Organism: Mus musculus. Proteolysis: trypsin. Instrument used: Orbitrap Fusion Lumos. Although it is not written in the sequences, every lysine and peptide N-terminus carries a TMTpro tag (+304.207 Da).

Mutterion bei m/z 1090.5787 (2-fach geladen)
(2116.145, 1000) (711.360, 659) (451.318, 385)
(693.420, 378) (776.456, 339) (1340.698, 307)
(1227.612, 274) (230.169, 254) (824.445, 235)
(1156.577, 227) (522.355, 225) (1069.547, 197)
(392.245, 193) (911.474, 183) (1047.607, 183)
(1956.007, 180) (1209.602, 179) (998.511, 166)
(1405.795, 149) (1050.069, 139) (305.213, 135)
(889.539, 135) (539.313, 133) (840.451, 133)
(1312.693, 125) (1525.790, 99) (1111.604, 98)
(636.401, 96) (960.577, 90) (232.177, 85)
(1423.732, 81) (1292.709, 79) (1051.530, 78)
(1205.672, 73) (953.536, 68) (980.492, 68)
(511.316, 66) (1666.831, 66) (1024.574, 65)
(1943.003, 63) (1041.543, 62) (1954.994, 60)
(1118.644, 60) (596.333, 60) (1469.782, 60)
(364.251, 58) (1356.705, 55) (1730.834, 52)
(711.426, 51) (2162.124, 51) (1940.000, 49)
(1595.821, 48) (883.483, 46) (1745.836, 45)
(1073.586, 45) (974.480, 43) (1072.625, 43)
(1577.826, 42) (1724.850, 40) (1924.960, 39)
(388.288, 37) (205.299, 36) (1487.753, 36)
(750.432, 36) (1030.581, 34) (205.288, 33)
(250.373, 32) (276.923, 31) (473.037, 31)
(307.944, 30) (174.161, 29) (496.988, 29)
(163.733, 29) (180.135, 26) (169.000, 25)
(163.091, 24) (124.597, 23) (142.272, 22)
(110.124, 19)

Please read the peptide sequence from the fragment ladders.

Precursor neutral mass is 2179.143 Da (m/z 1090.5787, charge state 2+).

y series, C-terminal end first, starting from the mass of water plus a proton (19.018):
y1 451.318: +432.300 = K(+304.21)
y2 522.355: +71.037 = A
y3 636.401: +114.046 = N
y4 693.420: +57.019 = G
y5 840.451: +147.031 = M(+15.99)
y6 953.536: +113.085 = L/I
y7 1024.574: +71.038 = A
y8 1111.604: +87.030 = S
y 1356.705: +245.101 = maybe M + N; order not shown
y 1469.782: +113.077 = L/I
Difference between MH+ and the last y ion: 710.37 = a stretch that the mass alone does not identify

b-ion series, N-terminus onward, starting at 1.007 (a proton):
b1 392.245: +391.238 = S with the terminal +304.21
b2 539.313: +147.068 = F
b3 596.333: +57.020 = G
b4 711.360: +115.027 = D
b5 824.445: +113.085 = L/I
b6 911.474: +87.029 = S
b7 998.511: +87.037 = S
b8 1069.547: +71.036 = A
b9 1156.577: +87.030 = S
b10 1227.612: +71.035 = A
b11 1340.698: +113.086 = L/I

matched_peptide = SFGDLSSASAIM(ox)GNAK; calculated_mass = 2179.144 Da. Telling L from I takes more than these masses.

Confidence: very strong
Identified fragments:
intact tag	305.21
a1	364.25
b1	392.25
y1	451.32
a2	511.32
y2	522.36
b2	539.31
b3	596.33
y3	636.40
y4	693.42
b4	711.36
y5-CH4SO	776.46
b5	824.45
y5	840.45
a6	883.48
y6-CH4SO	889.54
b6	911.47
y6	953.54
y7-CH4SO	960.58
b7-H2O	980.49
b7	998.51
y7	1024.57
a8	1041.54
y8-CH4SO	1047.61
b8-H2O	1051.53
b8	1069.55
y8	1111.60
y9-CH4SO	1118.64
b9	1156.58
y10-CH4SO	1205.67
b10-H2O	1209.60
b10	1227.61
y11-CH4SO	1292.71
a11	1312.69
b11	1340.70
y11	1356.71
y12-CH4SO	1405.80
b12-CH4SO	1423.73
y12	1469.78